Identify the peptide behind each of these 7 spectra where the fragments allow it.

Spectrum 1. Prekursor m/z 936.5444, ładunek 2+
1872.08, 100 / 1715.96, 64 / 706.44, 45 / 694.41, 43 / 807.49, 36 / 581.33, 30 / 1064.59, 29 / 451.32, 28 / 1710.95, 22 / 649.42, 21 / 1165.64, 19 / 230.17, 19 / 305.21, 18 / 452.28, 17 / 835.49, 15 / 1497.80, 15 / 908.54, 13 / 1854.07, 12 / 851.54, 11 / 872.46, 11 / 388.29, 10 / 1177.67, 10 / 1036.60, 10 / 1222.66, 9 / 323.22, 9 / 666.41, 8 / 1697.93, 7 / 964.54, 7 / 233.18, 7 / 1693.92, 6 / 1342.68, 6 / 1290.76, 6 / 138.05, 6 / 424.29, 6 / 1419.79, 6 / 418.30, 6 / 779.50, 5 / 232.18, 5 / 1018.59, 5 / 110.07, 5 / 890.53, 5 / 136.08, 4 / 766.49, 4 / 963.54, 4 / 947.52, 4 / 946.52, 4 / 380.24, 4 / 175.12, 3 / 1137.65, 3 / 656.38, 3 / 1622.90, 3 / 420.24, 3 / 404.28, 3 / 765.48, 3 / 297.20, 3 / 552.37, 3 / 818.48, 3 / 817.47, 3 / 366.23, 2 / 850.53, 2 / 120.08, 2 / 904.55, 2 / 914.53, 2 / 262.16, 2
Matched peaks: 451.32 = y1 +K[+304.2071]; 552.37 = y2 +T; 649.42 = y3 +P; 706.44 = y4 +G; 835.49 = y5 +E; 963.54 = y6 +Q; 1064.59 = y7 +T; 1177.67 = y8 +I; 1290.76 = y9 +L; 1419.79 = y10 +E; 452.28 = b1 +[+304.2071]-F; 581.33 = b2 +E; 694.41 = b3 +L; 807.49 = b4 +I; 908.54 = b5 +T; 1036.60 = b6 +Q; 1165.64 = b7 +E; 1222.66 = b8 +G; 817.47 = y5-H2O; 946.52 = y6-NH3; 890.53 = b5-H2O; 1018.59 = b6-H2O; 424.29 = a1; 666.41 = a3; 779.50 = a4; 1137.65 = a7; 120.08 = F immonium; 305.21 = tag ion; 818.48 = y5-H2O 13C; 947.52 = y6-NH3 13C; 964.54 = y6 13C
Candidate: [+304.2071]-FELITQEGPTK[+304.2071] at M+1
Probability correct: 99%
Runners-up: -

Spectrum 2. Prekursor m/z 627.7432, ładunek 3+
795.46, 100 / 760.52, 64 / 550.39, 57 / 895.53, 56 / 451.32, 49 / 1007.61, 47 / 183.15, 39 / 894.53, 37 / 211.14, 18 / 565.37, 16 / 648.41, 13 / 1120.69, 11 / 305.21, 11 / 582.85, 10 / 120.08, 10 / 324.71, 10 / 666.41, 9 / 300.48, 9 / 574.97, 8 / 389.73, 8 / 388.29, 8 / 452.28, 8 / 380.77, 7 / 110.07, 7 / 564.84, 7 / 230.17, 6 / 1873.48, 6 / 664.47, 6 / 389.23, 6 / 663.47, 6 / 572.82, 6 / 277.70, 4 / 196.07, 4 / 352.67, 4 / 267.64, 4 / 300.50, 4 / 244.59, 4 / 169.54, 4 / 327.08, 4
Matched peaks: 451.32 = y1 +K[+304.2071]; 550.39 = y2 +V; 663.47 = y3 +I; 760.52 = y4 +P; 380.77 = y4 2+; 452.28 = b1 +[+304.2071]-F; 565.37 = b2 +L; 666.41 = b3 +T; 795.46 = b4 +E; 894.53 = b5 +V; 1007.61 = b6 +L; 1120.69 = b7 +I; 648.41 = b3-H2O; 183.15 = int(IP-CO); 211.14 = int(IP); 120.08 = F immonium; 305.21 = tag ion; 664.47 = y3 13C; 895.53 = b5 13C
Candidate: [+304.2071]-FLTEVLIPIVK[+304.2071] at M+1
Probability correct: 99%
Runners-up: -

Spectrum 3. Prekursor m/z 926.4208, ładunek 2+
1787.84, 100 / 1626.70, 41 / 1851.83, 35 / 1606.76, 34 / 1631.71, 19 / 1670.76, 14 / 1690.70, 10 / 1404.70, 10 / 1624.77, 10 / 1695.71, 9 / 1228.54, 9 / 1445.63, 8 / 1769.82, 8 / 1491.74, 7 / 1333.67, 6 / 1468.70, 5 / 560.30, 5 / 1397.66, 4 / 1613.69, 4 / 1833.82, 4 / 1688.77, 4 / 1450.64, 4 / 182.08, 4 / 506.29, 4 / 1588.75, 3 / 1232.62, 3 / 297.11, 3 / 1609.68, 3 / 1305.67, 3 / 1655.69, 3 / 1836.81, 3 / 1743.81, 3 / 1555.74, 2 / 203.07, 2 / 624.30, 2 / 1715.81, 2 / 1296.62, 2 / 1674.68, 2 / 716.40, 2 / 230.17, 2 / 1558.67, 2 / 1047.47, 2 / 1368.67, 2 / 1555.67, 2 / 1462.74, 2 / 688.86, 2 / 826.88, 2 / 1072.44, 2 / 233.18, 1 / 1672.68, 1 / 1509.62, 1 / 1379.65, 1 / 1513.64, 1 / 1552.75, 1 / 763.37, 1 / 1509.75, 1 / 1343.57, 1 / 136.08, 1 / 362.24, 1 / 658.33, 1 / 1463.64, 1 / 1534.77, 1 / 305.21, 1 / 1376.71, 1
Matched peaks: 182.08 = y1 +Y; 297.11 = y2 +D; 1072.44 = y11; 1228.54 = y12 +R; 1343.57 = y13 +D; 362.24 = b1 +[+304.2071]-G; 624.30 = b3 +M[+15.9949]D; 1296.62 = b10; 1397.66 = b11 +T; 1468.70 = b12 +A; 1555.74 = b13 +S; 1670.76 = b14 +D; 560.30 = b3-CH4SO; 716.40 = b4-CH4SO; 763.37 = b4-NH3; 1232.62 = b10-CH4SO; 1333.67 = b11-CH4SO; 1379.65 = b11-H2O; 1404.70 = b12-CH4SO; 1491.74 = b13-CH4SO; 1606.76 = b14-CH4SO; 826.88 = b14-H2O 2+; 1851.83 = prec; 136.08 = Y immonium; 305.21 = tag ion
Candidate: [+304.2071]-GM[+15.9949]DRPSSSASTASDY
Probability correct: 90%
Runners-up: -

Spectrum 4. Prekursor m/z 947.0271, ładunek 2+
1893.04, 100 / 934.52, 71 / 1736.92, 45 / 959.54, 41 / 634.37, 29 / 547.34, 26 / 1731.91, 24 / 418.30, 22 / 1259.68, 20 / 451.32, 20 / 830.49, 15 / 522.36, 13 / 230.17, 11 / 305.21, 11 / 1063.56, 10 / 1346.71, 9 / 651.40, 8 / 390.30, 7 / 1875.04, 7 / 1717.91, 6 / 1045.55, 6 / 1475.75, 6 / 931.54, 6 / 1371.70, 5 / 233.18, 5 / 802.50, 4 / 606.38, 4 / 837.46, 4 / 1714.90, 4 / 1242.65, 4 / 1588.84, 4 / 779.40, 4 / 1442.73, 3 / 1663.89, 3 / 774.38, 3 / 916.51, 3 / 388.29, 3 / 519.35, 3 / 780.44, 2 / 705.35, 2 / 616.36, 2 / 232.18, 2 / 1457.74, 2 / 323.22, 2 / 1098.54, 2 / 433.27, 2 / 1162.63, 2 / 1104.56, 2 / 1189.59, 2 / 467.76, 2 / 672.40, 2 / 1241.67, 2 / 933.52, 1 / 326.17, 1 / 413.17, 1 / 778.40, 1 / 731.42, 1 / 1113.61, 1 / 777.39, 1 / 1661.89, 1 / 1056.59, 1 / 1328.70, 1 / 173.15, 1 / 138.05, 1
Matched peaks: 451.32 = y1 +K[+304.2071]; 522.36 = y2 +A; 651.40 = y3 +E; 780.44 = y4 +Q[+0.9840]; 837.46 = y5 +G; 934.52 = y6 +P; 467.76 = y6 2+; 1063.56 = y7 +E; 1162.63 = y8 +V; 1259.68 = y9 +P; 1346.71 = y10 +S; 1475.75 = y11 +E; 418.30 = b1 +[+304.2071]-L; 547.34 = b2 +E; 634.37 = b3 +S; 731.42 = b4 +P; 830.49 = b5 +V; 959.54 = b6 +E; 1056.59 = b7 +P; 1113.61 = b8 +G; 1242.65 = b9 +Q[+0.9840]; 1371.70 = b10 +E; 1442.73 = b11 +A; 916.51 = y6-H2O; 1045.55 = y7-H2O; 1241.67 = y9-H2O; 1328.70 = y10-H2O; 1457.74 = y11-H2O; 616.36 = b3-H2O; 390.30 = a1; 519.35 = a2; 606.38 = a3; 802.50 = a5; 931.54 = a6; 1893.04 = prec; 326.17 = int(PVE); 413.17 = int(EPGQ[+0.9840]); 305.21 = tag ion
Candidate: [+304.2071]-LESPVEPGQ[+0.9840]EAK[+304.2071]
Probability correct: 99%
Runners-up: -

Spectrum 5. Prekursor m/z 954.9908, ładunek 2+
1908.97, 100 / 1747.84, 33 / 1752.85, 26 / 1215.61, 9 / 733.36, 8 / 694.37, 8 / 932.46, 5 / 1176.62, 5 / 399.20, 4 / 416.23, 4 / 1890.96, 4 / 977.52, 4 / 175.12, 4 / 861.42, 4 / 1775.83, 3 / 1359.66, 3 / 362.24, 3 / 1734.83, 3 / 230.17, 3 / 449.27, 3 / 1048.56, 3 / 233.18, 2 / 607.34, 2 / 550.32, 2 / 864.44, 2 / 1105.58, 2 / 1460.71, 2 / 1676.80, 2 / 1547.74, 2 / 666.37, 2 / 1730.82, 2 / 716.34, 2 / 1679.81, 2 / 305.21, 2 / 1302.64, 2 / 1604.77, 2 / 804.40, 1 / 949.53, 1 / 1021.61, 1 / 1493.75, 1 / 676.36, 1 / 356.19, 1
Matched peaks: 175.12 = y1 +R; 416.23 = y4 +P[+15.9949]GA; 733.36 = y7 +P[+15.9949]GF; 804.40 = y8 +A; 861.42 = y9 +G; 932.46 = y10 +A; 1215.61 = y13 +P[+15.9949]GI; 1302.64 = y14 +S; 1359.66 = y15 +G; 1460.71 = y16 +T; 1547.74 = y17 +S; 362.24 = b1 +[+304.2071]-G; 449.27 = b2 +S; 550.32 = b3 +T; 607.34 = b4 +G; 694.37 = b5 +S; 864.44 = b7 +P[+15.9949]G; 977.52 = b8 +I; 1048.56 = b9 +A; 1105.58 = b10 +G; 1176.62 = b11 +A; 1493.75 = b14 +P[+15.9949]GF; 399.20 = y4-NH3; 716.34 = y7-NH3; 676.36 = b5-H2O; 666.37 = a5; 949.53 = a8; 1908.97 = prec; 305.21 = tag ion
Candidate: [+304.2071]-GSTGSP[+15.9949]GIAGAP[+15.9949]GFP[+15.9949]GAR
Probability correct: 75%
Runners-up: -

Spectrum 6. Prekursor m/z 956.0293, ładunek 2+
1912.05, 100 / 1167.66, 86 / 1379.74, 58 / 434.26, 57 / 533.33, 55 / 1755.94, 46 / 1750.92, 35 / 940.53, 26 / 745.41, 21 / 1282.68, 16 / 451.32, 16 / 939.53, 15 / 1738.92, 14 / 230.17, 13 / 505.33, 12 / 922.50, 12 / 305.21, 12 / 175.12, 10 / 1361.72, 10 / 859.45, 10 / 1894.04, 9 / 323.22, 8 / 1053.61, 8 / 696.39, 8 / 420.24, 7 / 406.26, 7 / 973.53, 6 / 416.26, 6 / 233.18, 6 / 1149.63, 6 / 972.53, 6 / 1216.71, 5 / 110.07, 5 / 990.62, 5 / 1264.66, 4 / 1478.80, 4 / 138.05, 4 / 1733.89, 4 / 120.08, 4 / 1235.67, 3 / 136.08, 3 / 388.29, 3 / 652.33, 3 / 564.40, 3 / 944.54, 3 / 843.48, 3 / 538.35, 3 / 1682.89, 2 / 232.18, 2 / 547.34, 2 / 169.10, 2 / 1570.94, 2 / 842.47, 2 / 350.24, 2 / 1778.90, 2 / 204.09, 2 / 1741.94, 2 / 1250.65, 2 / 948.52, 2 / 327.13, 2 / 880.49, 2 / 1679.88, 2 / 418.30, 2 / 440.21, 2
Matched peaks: 175.12 = y1 +R; 416.26 = y3 +QL; 842.47 = y7; 939.53 = y8 +P; 434.26 = b1 +[+304.2071]-E; 533.33 = b2 +V; 745.41 = b4 +PN[+0.9840]; 859.45 = b5 +N; 972.53 = b6 +L; 922.50 = y8-NH3; 1264.66 = y11-NH3; 1361.72 = y12-NH3; 1235.67 = b9-H2O; 406.26 = a1; 505.33 = a2; 944.54 = a6; 327.13 = int(PN[+0.9840]N); 440.21 = int(PN[+0.9840]NL); 652.33 = int(PPSLEQ); 305.21 = tag ion; 973.53 = b6 13C
Candidate: [+304.2071]-EVPN[+0.9840]NLPPSLEQLR
Probability correct: 98%
Runners-up: -

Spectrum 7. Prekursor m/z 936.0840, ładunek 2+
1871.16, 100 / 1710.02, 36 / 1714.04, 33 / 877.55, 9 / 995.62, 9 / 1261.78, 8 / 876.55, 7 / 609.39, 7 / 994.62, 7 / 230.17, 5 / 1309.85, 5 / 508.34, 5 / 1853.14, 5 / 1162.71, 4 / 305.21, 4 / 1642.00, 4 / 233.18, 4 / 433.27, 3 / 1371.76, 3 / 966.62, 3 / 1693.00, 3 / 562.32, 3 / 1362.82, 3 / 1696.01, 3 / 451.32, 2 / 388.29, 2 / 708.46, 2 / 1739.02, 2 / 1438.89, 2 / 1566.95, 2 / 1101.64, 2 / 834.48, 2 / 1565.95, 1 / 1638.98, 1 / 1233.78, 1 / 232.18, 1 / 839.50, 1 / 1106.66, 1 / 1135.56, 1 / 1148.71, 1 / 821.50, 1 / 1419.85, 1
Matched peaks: 451.32 = y1 +K[+304.2071]; 508.34 = y2 +G; 609.39 = y3 +T; 708.46 = y4 +V; 876.55 = y6 +PA; 433.27 = b1 +[+304.2071]-Q; 562.32 = b2 +E; 994.62 = b3 +K[+304.2071]; 1162.71 = b5 +PA; 1261.78 = b6 +V; 1362.82 = b7 +T; 1419.85 = b8 +G; 966.62 = a3; 1233.78 = a6; 305.21 = tag ion; 877.55 = y6 13C; 995.62 = b3 13C
Candidate: [+304.2071]-QEK[+304.2071]PAVTGK[+304.2071] at M+1
Probability correct: 99%
Runners-up: -

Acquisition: The sample under study is from Python bivittatus. Cleaved with trypsin. The instrument was Q Exactive HF-X. Fragment peaks have been charge-reduced to 1+ wherever their charge could be determined.